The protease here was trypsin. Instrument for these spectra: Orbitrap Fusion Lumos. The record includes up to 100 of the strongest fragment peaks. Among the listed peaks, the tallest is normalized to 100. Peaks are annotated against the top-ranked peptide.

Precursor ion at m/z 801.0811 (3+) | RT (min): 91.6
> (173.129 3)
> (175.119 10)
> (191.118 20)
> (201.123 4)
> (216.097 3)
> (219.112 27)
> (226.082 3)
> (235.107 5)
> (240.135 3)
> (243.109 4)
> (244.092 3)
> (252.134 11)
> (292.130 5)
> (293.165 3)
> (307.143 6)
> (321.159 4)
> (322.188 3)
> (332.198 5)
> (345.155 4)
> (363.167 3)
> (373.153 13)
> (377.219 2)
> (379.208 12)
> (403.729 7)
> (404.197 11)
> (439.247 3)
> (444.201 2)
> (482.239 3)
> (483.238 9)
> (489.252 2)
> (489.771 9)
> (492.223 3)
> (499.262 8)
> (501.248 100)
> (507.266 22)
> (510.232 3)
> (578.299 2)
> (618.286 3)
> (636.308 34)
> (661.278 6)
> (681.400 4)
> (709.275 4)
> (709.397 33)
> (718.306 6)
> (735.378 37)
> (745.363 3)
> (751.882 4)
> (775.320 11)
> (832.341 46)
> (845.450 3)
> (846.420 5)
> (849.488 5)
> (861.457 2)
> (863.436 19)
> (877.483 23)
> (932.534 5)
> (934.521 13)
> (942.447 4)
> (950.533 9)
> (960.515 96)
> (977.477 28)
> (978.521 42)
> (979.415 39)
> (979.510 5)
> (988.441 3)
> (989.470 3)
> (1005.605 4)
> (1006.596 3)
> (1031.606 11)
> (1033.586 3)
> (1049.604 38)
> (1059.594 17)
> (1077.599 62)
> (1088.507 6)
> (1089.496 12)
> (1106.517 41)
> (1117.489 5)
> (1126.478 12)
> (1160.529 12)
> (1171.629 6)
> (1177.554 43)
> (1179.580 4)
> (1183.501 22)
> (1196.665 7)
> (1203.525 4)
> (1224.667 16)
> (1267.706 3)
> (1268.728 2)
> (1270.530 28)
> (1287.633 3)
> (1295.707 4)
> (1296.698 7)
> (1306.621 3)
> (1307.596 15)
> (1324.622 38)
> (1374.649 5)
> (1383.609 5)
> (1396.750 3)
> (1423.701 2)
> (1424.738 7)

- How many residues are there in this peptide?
  It has 22 residues.

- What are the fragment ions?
  y(1) +R (175.119), y(2) +F (322.188), y(3) +G (379.208), y(4) +Q (507.266), y(5) +E (636.308), y(6) +V (735.378), y(7) +Q (863.436), y(8) +N (977.477), y(9) +E (1106.517), y(10) +A (1177.554), y(11) +F (1324.622), y(12) +V (1423.701), b(3) +N(+0.98)GA (244.092), b(5) +VR (499.262), b(7) +PL (709.397), b(8)^2+ +P (403.729), b(9) +A (877.483), b(9)^2+ (439.247), b(10) +T (978.521), b(10)^2+ (489.771), b(11) +V (1077.599), b(12) +F (1224.667), b(13) +A (1295.707), b(14) +E (1424.738), y(4)-18 (489.252), y(7)-17 (846.420), y(9)-18 (1088.507), y(9)-17 (1089.496), y(10)-17 (1160.529), y(11)-18 (1306.621), y(11)-17 (1307.596), b(3)-18 (226.082), b(5)-17 (482.239), b(6)-18 (578.299), b(10)-18 (960.515), b(11)-18 (1059.594), a(3) (216.097), a(7) (681.400), a(9) (849.488), a(10) (950.533), a(11) (1049.604), a(13) (1267.706), a(14) (1396.750), TV-28 internal (173.129), FA-28 internal (191.118), TV internal (201.123), FA internal (219.112), NQ internal (243.109)

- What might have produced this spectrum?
  * N(+0.98)GAVRPLPATVFAENQVEQGFR	high, 95%